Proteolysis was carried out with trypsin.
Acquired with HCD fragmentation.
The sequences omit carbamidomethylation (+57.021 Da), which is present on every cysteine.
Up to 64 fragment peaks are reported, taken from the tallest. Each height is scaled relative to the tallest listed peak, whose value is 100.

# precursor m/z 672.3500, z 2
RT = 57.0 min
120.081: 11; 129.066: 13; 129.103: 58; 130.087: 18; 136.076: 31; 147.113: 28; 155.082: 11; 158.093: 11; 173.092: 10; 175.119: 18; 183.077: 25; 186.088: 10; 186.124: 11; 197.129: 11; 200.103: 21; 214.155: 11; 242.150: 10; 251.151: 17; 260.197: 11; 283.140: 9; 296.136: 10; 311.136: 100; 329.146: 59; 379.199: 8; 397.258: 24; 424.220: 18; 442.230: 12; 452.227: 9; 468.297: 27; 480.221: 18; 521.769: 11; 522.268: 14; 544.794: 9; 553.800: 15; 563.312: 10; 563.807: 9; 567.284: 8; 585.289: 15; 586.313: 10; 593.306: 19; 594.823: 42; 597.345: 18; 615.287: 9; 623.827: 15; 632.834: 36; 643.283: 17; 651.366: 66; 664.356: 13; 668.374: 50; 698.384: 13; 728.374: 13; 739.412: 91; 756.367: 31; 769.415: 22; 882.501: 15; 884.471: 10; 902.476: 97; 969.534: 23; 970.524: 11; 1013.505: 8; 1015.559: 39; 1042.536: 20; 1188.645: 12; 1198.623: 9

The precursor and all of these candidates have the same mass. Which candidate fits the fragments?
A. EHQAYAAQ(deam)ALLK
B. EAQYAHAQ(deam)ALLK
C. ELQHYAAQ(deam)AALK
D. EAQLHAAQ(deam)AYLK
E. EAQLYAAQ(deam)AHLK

E: EAQLYAAQ(deam)AHLK. Matched b and y fragment ions: 2 for A, 4 for B, 2 for C, 6 for D and 10 for E.

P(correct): 99%
Identified fragments: y1 +K (147.113), y2 +L (260.197), y3 +H (397.258), y4 +A (468.297), y6 +AQ(deam) (668.374), y7 +A (739.412), y8 +Y (902.476), y9 +L (1015.559), b3 +EAQ (329.146), b4 +L (442.230), y1-H2O (129.103), y1-NH3 (130.087), b2-H2O (183.077), b3-H2O (311.136), b4-H2O (424.220), a2 (173.092), internal AQ (200.103), internal QL-CO (214.155), internal QL (242.150), internal HL (251.151), immonium Y (136.076)